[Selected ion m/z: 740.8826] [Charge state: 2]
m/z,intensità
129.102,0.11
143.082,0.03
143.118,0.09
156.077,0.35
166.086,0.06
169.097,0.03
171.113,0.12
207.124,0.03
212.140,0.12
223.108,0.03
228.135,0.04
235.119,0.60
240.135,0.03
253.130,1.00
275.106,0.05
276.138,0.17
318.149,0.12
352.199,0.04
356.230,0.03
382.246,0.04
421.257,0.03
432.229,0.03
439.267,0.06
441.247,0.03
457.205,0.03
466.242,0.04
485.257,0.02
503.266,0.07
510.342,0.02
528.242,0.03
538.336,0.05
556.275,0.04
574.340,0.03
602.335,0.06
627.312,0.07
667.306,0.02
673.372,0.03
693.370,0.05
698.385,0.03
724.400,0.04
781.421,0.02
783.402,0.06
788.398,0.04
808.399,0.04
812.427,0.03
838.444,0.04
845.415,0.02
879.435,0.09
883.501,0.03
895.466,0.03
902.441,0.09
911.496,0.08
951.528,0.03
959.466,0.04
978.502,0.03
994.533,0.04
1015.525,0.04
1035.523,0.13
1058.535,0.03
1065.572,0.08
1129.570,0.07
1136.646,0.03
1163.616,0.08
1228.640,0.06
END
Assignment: AVM[Oxidation]KGVADGGINVPH, firm, 99%
PTMs: oxidation on M3 | Chemical formula: C63H105N19O20S | Matched intensity: 77% | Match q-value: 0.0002 | Protein's organism: Caenorhabditis elegans
Interpreted peaks: a2 = 143.118; y1 = 156.077; b2 = 171.113; internal-IN = 228.135; y2-H2O = 235.119; y2 = 253.130; internal-M[Oxidation]K = 276.138; b3 = 318.149; y3 = 352.199; internal-KGVA = 356.230; b4-CH4SO = 382.246; internal-VM[Oxidation]KG = 432.229; b5-CH4SO = 439.267; y4 = 466.242; b5-H2O = 485.257; b5 = 503.266; b6-CH4SO = 538.336; a6 = 574.340; b6 = 602.335; b7 = 673.372; y7 = 693.370; b8-CH4SO = 724.400; b9-CH4SO = 781.421; b8 = 788.398; y8 = 808.399; b10-CH4SO = 838.444; b9 = 845.415; y9 = 879.435; b10 = 902.441; b11-CH4SO = 951.528; y10 = 978.502; b11 = 1015.525; y11 = 1035.523; b12-CH4SO = 1065.572; b12 = 1129.570; y12 = 1163.616; b13 = 1228.640

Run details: The sample originates from Caenorhabditis elegans. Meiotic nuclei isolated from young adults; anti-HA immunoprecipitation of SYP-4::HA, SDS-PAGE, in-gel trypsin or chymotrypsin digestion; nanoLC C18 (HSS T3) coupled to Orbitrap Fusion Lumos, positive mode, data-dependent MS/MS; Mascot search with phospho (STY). Recorded for this sample: strain: syp-4::ha(ie29); gfp::cosa-1(meIs8); genotype: HA-tagged SYP-4, GFP-tagged COSA-1; material: meiotic nuclei from germline; time: young adult (48 hours after L1); medium: peptone-enriched nematode growth medium with E. coli OP50; treatment: bait: anti-HA antibody (SYP-4::HA); extract: anti-HA immunoprecipitation, in-gel digestion. For digestion, chymotrypsin was used.